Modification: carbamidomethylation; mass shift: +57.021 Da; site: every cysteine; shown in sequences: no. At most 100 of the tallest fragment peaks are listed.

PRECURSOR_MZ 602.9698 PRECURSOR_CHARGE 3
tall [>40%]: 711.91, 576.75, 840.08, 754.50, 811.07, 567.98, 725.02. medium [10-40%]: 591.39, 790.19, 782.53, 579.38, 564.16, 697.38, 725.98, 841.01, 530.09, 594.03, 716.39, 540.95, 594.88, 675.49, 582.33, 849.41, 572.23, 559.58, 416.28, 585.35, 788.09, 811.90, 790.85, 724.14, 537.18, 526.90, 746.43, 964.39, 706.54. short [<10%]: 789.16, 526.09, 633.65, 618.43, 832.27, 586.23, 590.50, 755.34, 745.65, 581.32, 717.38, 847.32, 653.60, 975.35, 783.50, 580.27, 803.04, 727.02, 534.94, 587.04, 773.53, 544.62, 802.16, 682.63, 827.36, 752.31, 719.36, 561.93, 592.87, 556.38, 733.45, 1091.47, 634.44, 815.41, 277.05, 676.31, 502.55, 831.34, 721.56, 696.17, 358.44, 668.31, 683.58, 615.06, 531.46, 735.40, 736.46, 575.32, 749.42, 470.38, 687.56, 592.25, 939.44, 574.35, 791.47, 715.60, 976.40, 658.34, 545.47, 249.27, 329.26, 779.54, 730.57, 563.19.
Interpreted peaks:
y(4)	416.28
b(5)	572.23
y(5)	579.38
y(5) isotope	580.27
b(10)++	615.06
y(10)++	618.43
y(11)++	675.49
y(6)	716.39
y(6) isotope	717.38
b(6)	719.36
y(13)++	782.53
y(14)++	840.08
y(7)	847.32
y(8)	975.35
y(8) isotope	976.40
b(9)	1091.47
Leading candidate: KDLTNFIQMHYSPGR
Confidence in the match: confident
Other candidates: none
Mods: none
Elemental formula: C80H123N23O23S
Calculated monoisotopic mass: 1805.8883 Da
Precursor mass error: -0.4 ppm
Matched intensity: 19%

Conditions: The sample derives from Magallana gigas. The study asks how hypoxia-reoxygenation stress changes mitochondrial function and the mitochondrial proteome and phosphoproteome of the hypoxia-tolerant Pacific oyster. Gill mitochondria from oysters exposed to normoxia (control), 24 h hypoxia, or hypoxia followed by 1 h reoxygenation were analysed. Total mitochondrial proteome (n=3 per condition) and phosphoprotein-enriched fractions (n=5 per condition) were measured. Recorded for this sample: material: gill mitochondria; extract: phosphoprotein-enriched mitochondrial proteins. Digest: trypsin. Expect fragment mass errors of up to 0.5 m/z.